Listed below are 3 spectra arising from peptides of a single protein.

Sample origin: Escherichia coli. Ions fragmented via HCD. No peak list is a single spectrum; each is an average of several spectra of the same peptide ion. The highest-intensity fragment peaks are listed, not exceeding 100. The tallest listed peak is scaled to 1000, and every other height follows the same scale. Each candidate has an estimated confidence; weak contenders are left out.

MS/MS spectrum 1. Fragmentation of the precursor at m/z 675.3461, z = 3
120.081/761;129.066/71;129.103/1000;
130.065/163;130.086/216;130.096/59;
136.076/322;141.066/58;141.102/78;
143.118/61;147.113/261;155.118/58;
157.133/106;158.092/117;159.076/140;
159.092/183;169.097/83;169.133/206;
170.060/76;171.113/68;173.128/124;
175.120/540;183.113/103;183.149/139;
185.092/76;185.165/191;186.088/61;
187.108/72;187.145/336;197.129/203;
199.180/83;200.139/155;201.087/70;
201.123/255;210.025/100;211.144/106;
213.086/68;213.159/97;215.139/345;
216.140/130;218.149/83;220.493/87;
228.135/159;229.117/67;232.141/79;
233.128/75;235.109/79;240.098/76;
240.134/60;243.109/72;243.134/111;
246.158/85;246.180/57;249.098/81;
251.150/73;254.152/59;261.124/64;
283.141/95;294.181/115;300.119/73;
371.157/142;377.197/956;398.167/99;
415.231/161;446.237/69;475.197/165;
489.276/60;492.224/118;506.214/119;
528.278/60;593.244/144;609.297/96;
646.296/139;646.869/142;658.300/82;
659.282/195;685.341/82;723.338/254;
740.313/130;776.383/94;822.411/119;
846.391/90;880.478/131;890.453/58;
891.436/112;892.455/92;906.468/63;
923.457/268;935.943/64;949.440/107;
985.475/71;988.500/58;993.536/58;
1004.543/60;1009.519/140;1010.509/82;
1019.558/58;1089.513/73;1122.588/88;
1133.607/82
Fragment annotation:
175.120: y1
446.237: y3
609.297: y4
723.338: y5
822.411: y6
923.457: y7
1133.607: y9
200.139: b2
891.436: b8
988.500: b9
158.092: y1-17
183.113: b2-17
169.097: b4-17(2+)
233.128: b5-17(2+)
283.141: internal PGQ
398.167: internal PGQD
120.081: Imm-F
136.076: Imm-Y
892.455: b8 isotope
Sequence: AKPGQDFFPLTVNYQE[Methyl]R 99%

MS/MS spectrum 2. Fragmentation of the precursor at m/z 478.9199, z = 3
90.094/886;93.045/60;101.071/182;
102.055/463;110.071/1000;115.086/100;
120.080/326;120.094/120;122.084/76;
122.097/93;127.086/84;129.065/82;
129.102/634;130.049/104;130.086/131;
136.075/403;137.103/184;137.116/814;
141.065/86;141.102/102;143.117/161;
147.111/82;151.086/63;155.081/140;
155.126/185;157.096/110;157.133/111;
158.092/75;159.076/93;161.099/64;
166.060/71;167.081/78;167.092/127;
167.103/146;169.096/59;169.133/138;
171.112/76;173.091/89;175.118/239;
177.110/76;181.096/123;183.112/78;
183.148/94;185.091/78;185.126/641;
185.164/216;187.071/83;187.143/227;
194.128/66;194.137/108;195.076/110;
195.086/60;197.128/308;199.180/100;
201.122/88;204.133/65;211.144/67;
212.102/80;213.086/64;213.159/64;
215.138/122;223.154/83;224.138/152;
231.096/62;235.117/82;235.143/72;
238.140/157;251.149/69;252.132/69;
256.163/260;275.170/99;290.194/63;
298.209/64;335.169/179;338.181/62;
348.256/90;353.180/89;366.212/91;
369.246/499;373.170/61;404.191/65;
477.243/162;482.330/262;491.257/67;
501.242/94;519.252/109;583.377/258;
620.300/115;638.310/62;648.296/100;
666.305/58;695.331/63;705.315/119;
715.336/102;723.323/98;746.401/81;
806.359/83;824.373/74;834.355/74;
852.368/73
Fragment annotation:
185.126: y1
256.163: y2
369.246: y3
482.330: y4
583.377: y5
187.071: b2
353.180: b3
666.305: b6
723.323: b7
852.368: b8
335.169: b3-18
519.252: b5-18
648.296: b6-18
705.315: b7-18
834.355: b8-18
102.055: a1
159.076: a2
638.310: a6
695.331: a7
824.373: a8
298.209: internal LIA
Sequence: EGR[Label:13C(6)15N(4)]PSEGETLIAR[Label:13C(6)15N(4)] 99%

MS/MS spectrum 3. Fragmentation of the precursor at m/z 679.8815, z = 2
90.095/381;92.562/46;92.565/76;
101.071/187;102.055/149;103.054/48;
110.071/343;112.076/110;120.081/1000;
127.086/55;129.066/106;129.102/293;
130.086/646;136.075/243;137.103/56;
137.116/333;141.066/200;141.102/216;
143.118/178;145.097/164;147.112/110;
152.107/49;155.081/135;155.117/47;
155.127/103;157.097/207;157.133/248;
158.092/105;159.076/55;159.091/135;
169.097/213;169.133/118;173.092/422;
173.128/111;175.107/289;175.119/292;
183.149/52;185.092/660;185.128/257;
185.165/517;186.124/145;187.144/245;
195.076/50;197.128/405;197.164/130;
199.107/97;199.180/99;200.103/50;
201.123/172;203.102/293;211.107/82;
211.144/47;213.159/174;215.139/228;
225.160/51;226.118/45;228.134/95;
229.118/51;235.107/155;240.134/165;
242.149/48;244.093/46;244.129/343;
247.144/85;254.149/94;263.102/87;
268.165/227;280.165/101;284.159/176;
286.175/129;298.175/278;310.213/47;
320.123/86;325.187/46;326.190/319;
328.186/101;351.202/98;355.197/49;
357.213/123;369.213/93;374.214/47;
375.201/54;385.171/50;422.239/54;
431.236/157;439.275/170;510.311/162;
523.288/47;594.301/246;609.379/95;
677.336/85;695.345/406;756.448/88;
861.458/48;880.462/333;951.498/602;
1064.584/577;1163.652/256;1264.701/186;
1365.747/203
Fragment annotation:
155.127: y1
326.190: y4
439.275: y5
510.311: y6
609.379: y7
756.448: y8
213.159: b2
328.186: b3
137.116: y1-18
185.165: a2
120.081: Imm-F
Sequence: IVDFGAFVAIGGGK[Label:13C(6)15N(2)] 99%

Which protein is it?
Polyribonucleotide nucleotidyltransferase (pnp, P05055).

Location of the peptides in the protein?
AKPGQDFFPLTVNYQER (50-66), EGRPSEGETLIAR (81-93), IVDFGAFVAIGGGK (632-645).

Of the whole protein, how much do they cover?
The peptides include 44 of the 711 residues of the protein (6%).